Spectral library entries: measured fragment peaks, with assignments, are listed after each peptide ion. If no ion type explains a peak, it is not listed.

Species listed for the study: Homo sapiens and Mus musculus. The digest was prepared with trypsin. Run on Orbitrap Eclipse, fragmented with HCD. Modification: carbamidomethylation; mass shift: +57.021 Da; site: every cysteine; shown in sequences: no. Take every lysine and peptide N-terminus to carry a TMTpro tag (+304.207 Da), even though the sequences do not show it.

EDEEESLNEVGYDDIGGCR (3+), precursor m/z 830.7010
136.076	16	Y immonium
158.092	6	y1-NH3+
173.129	12	SL-CO internal
175.119	15	y1+
183.113	6	SL-H2O internal
193.097	13	GY-CO internal
201.123	11	SL internal
216.098	7	NE-CO internal
221.092	7	GY internal
226.082	15	NE-H2O internal
228.134	9	LN internal
241.082	8	EE-H2O internal
244.093	17	NE internal
259.093	6	EE internal
275.081	6	GGC internal
318.123	10	y2-NH3+
336.119	6	GYD internal
343.161	4	NEV internal
375.145	8	y3-NH3+
392.172	7	y3+
394.125	6	YDD internal
432.167	17	y4-NH3+
434.258	21	b1+
449.193	29	y4+
451.146	11	GYDD internal
545.251	7	y5-NH3+
549.285	46	b2+
562.277	79	y5+
650.332	10	a3+
677.304	45	y6+
678.326	68	b3+
779.374	14	a4+
789.359	6	b4-H2O+
792.331	25	y7+
807.369	81	b4+
908.417	12	a5+
918.401	5	b5-H2O+
936.412	58	b5+
955.394	18	y8+
995.389	4	y9-NH3+
995.450	8	a6+
1005.434	70	b6-H2O+
1012.415	100	y9+
1023.444	51	b6+
1108.533	5	a7+
1111.484	33	y10+
1118.517	10	b7-H2O+
1136.528	8	b7+
1222.515	4	y11-H2O+
1240.526	9	y11+
1250.570	4	b8+
1354.569	12	y12+
Confidence: secure

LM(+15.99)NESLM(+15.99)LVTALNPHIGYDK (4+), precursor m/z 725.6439
136.075	11	Y immonium
173.092	9	TA internal
207.124	16	PH-CO internal
223.155	11	HI-CO internal
226.082	9	NE-H2O internal
233.132	16	LM(+15.99)-CO internal
235.119	50	PH internal
244.093	13	NE internal
251.150	9	HI internal
261.127	17	LM(+15.99) internal
305.214	27	whole tag
348.203	8	PHI internal
390.304	12	a1+
418.298	65	b1+
451.320	55	y1+
501.335	9	b2-CH4SO+
518.791	23	y6++
565.334	60	b2+
567.316	27	y7++
615.378	10	b3-CH4SO+
679.377	25	b3+
729.409	17	y3+
744.420	13	b4-CH4SO+
766.923	9	y11++
767.425	10	y11++ 13C
786.431	100	y4+
808.420	27	b4+
831.452	14	b5-CH4SO+
877.440	60	b5-H2O+
895.451	54	b5+
899.515	49	y5+
990.525	11	b6-H2O+
1008.536	22	b6+
1036.573	16	y6+
1133.627	35	y7+
1155.569	9	b7+
Confidence: secure

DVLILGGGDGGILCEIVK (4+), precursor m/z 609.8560
171.113	2	LG internal
215.139	3	EI-CO internal
228.134	4	LGG internal
230.077	3	GGD internal
243.134	2	EI internal
262.086	3	CE-CO internal
274.122	3	LC internal
287.099	6	GGGD internal
290.081	8	CE internal
305.215	5	whole tag
403.165	7	LCE internal
420.242	23	b1+
451.321	58	y1+
491.316	6	a2+
519.310	42	b2+
550.389	48	y2+
604.400	7	a3+
632.395	100	b3+
663.473	11	y3+
717.484	5	a4+
745.479	58	b4+
792.515	6	y4+
858.562	10	b5+
915.584	3	b6+
952.546	7	y5+
1065.630	4	y6+
1258.696	4	b11+
Confidence: secure